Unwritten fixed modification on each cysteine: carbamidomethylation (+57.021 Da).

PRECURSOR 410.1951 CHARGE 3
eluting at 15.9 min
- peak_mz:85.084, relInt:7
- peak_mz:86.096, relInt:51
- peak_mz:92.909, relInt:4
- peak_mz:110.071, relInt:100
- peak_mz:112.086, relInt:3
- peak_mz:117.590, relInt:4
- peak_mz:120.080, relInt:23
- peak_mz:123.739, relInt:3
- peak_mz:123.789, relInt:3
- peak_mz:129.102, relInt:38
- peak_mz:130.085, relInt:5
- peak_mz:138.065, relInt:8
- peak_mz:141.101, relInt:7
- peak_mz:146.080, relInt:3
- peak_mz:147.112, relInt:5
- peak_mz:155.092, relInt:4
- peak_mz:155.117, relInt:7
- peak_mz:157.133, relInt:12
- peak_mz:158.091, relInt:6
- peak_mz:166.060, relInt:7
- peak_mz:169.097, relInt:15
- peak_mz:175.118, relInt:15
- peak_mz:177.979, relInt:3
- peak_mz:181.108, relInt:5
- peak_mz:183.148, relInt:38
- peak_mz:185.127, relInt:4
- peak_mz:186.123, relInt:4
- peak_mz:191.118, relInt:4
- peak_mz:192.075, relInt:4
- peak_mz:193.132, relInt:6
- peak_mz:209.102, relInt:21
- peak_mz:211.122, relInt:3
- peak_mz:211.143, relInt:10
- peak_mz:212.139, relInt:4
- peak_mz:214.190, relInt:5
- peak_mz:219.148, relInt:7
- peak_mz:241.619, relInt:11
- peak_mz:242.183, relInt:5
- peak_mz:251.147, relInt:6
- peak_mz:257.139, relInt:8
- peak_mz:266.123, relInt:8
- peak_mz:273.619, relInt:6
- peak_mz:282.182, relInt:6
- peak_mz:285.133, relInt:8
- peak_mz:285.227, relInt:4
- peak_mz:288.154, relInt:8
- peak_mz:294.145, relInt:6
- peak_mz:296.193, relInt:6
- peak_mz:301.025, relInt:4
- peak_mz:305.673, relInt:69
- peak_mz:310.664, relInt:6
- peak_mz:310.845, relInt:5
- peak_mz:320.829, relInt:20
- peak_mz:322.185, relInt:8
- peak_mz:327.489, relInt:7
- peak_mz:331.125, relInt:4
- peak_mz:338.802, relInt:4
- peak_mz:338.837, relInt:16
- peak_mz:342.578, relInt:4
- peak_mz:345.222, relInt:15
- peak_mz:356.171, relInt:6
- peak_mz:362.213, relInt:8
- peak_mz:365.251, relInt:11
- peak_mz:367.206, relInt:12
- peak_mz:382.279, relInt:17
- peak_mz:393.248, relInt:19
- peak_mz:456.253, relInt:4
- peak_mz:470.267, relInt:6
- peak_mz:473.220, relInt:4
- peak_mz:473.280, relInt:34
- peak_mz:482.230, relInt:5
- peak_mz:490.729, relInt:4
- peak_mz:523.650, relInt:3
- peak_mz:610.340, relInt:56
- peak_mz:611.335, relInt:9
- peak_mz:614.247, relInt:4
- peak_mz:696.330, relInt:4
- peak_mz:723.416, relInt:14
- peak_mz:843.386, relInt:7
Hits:
- LAHFVDDHM(ox)K (prob. 95%)
Chemical formula: C54H81N15O16S
Theoretical neutral mass: 1227.5706 Da
Error: -5.8 ppm
Matched intensity: 32%
Backbone bonds with an ion: 5 of 9
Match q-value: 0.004
Precursor neutral mass: 1227.563 Da
Fragment ions: L/I immonium (86.096) | H immonium (110.071) | F immonium (120.080) | y(1)-H2O (129.102) | y(1)-NH3 (130.085) | y(1) (147.112) | a(2) (157.133) | b(2) (185.127) | y(4)-CH4SO^2 (241.619) | y(4)^2 (273.619) | y(2) (294.145) | b(3) (322.185) | internal-AHF (356.171) | y(3)-CH4SO (367.206) | y(4)-CH4SO (482.230) | y(6)-CH4SO (696.330)

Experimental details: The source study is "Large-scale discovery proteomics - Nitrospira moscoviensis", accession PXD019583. Organism: Nitrospira moscoviensis. Sample details: run type: fraction series; strain: M-1; genome: NZ_CP011801.1; material: cells; medium: NOB mineral salts medium with nitrite; setting: membrane bioreactor, steady state; extract: soluble protein fraction, high pH reversed-phase fractionated; fraction: high pH fraction 4. Digestion enzyme: trypsin. Spectra were acquired on Q Exactive.